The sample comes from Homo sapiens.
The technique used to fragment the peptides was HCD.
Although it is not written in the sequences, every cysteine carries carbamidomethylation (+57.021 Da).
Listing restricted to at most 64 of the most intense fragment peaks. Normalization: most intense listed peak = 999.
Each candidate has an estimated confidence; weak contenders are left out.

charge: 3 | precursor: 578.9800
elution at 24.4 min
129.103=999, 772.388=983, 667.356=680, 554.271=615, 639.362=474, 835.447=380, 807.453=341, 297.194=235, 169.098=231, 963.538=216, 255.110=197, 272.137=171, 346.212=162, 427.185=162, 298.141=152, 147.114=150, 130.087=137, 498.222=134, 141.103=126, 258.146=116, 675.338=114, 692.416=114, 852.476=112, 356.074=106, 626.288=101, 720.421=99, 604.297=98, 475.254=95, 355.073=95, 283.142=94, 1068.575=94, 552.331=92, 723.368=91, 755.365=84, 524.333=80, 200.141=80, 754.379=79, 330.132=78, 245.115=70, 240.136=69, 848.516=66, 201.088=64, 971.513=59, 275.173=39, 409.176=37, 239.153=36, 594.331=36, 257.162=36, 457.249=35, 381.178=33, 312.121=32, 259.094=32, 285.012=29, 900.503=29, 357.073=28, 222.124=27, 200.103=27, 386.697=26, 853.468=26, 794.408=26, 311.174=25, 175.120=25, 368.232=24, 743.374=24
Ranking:
* DRPANLPAKPAEEAQK (99%)
Explained intensity: 84%
Cleavages seen: 12 of 15
Protein match: TBC1 domain family member 14 (TBC1D14, Q9P2M4)
Precursor neutral mass: 1733.918 Da
Residues whose order the peaks leave open: D1-R2, P3-N5
Identified fragments: y1-H2O (129.103), y1-NH3 (130.087), int PA-CO (141.103), y1 (147.114), int PA (169.098), int AQ (200.103), int AK (200.141), int AE (201.088), b2-NH3 (255.110), y2-H2O (257.162), y2-NH3 (258.146), int EE (259.094), b2 (272.137), y2 (275.173), int PAN (283.142), int PAK (297.194), int PAE (298.141), int AEE-H2O (312.121), int AEE (330.132), y3 (346.212), int AKPA (368.232), y7(2+) (386.697), int PAEE (427.185), y4 (475.254), int PAEEA (498.222), b5 (554.271), int PAKPAE (594.331), y5 (604.297), a6 (639.362), b6 (667.356), y6 (675.338), y7-H2O (754.379), y7-NH3 (755.365), y7 (772.388), a8 (807.453), b8 (835.447), b9 (963.538), y9 (971.513), y10 (1068.575)